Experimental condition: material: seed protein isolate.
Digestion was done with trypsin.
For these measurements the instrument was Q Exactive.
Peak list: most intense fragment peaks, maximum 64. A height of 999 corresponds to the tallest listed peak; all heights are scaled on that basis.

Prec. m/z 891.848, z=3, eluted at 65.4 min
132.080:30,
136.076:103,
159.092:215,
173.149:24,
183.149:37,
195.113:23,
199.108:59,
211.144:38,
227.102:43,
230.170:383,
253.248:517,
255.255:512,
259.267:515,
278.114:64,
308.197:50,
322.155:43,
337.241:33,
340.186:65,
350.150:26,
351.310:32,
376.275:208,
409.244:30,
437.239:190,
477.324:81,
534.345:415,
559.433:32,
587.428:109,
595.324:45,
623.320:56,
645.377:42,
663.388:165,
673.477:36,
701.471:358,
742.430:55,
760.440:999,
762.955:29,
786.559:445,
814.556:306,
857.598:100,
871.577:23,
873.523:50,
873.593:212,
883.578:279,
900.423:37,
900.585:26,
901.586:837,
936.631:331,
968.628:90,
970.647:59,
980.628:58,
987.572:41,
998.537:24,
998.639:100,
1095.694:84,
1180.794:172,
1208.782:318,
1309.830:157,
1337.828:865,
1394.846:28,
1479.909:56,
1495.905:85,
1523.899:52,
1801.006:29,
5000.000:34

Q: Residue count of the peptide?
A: Peptide length = 17 residues.

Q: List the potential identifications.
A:
1. (+229.16)-K(+229.16)NISPPLEWYNLPEGTK(+229.16) (0.99)

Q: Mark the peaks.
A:
m/z 760.440: y5
m/z 1337.828: b8
m/z 901.586: b4
m/z 786.559: a3
m/z 534.345: y3
m/z 230.170: tag ion
m/z 701.471: b2
m/z 1208.782: b7
m/z 814.556: b3
m/z 883.578: b4-H2O
m/z 159.092: immonium W
m/z 873.593: a4
m/z 376.275: y1
m/z 437.239: int PPLE
m/z 663.388: y4
m/z 1309.830: a8
m/z 587.428: b1
m/z 136.076: immonium Y
m/z 998.639: b5
m/z 1495.905: a9
m/z 1095.694: b6
m/z 477.324: y2
m/z 340.186: int PLE
m/z 278.114: int YN
m/z 970.647: a5
m/z 199.108: int PE-CO
m/z 980.628: b5-H2O
m/z 623.320: int PPLEW
m/z 742.430: y5-H2O
m/z 1523.899: b9
m/z 308.197: int PPL
m/z 873.523: y6
m/z 227.102: int PE
m/z 322.155: int WY-CO
m/z 645.377: y4-H2O
m/z 987.572: y7
m/z 211.144: int PL
m/z 183.149: int PL-CO
m/z 673.477: a2
m/z 559.433: a1
m/z 1801.006: b11
m/z 350.150: int WY
m/z 195.113: int PP